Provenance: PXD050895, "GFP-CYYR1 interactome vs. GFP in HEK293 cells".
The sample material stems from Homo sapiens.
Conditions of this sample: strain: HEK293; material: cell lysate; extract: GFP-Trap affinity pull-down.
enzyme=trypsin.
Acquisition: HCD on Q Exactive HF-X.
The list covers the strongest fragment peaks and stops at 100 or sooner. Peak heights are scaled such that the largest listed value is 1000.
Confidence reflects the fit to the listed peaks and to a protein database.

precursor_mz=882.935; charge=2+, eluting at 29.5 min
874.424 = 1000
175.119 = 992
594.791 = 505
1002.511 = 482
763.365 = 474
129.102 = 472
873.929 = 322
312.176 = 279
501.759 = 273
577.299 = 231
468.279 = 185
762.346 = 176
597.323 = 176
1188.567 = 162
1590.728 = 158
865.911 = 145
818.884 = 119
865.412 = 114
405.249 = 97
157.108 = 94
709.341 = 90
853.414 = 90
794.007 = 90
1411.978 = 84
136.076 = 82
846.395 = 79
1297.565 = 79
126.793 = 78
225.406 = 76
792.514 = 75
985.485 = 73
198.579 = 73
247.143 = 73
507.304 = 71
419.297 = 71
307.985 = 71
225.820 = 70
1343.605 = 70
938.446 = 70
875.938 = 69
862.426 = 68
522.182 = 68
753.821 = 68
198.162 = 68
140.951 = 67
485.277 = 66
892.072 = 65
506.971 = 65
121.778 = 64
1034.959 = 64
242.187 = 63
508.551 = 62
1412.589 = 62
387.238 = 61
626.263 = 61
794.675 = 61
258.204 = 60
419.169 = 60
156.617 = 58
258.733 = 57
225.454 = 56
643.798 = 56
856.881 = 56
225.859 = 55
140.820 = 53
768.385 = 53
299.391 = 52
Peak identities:
- 175.119: y1 +R
- 312.176: y2 +H
- 468.279: y3 +R
- 597.323: y4 +E
- 1002.511: y7 +YLE
- 501.759: y7++
- 1188.567: y9 +AD
- 594.791: y9++
- 762.346: y12++ +YGD
- 818.884: y13++ +L
- 242.187: b2 +KL
- 405.249: b3 +Y
- 577.299: b5 +GD
- 763.365: b7 +AD
- 1590.728: b13
- 157.108: y1-H2O
- 709.341: y5-NH3
- 985.485: y7-NH3
- 643.798: y10-NH3++
- 1343.605: y11-NH3
- 753.821: y12-NH3++
- 387.238: b3-H2O
- 873.929: parent-H2O++
- 874.424: parent-NH3++
- 136.076: immonium Y
Assignment: KLYGDADYLEERHR
Confidence in the match: 0.99
Not ruled out: none
Modifications: none | Monoisotopic mass: 1763.8591 Da | Matched intensity: 65% | Bonds covered: 9 of 13 | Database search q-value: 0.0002 | Protein: CTP synthase 1 (CTPS1, P17812) | Taxon: Homo sapiens | Residues whose order the peaks leave open: G4-D5, A6-D7, Y8-E10